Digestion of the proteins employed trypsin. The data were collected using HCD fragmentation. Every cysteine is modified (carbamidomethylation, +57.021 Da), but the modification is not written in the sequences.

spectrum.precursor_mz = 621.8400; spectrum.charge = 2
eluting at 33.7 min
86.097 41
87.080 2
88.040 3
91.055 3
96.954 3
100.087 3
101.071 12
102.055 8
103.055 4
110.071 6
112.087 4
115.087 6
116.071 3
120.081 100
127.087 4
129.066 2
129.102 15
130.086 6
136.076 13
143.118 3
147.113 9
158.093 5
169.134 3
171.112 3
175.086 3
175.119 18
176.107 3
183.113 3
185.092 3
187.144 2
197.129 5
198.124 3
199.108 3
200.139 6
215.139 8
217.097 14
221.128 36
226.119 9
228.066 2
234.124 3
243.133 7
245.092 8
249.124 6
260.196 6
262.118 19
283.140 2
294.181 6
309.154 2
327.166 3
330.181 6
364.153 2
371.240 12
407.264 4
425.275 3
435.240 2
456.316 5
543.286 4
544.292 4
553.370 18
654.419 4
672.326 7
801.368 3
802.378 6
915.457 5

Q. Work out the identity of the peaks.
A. 147.113 is y1 +K; 260.196 is y2 +L; 456.316 is y4 +PV; 553.370 is y5 +P; 654.419 is y6 +T; 249.124 is b2 +TF; 364.153 is b3 +D; 129.102 is y1-H2O; 130.086 is y1-NH3; 221.128 is a2; 169.134 is internal PV-CO; 171.112 is internal TP-CO; 197.129 is internal PV; 198.124 is internal PQ-CO; 199.108 is internal TP; 226.119 is internal PQ; 294.181 is internal PPV; 309.154 is internal PQT-H2O; 327.166 is internal PQT; 407.264 is internal PPVL; 86.097 is immonium L/I; 88.040 is immonium D; 101.071 is immonium Q; 120.081 is immonium F

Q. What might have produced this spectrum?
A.
  TFDPQTPPVLK, probability 99%

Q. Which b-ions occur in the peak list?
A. b2 and b3.

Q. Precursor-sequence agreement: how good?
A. From the calculated m/z, 621.8401, an error of -0.1 ppm follows.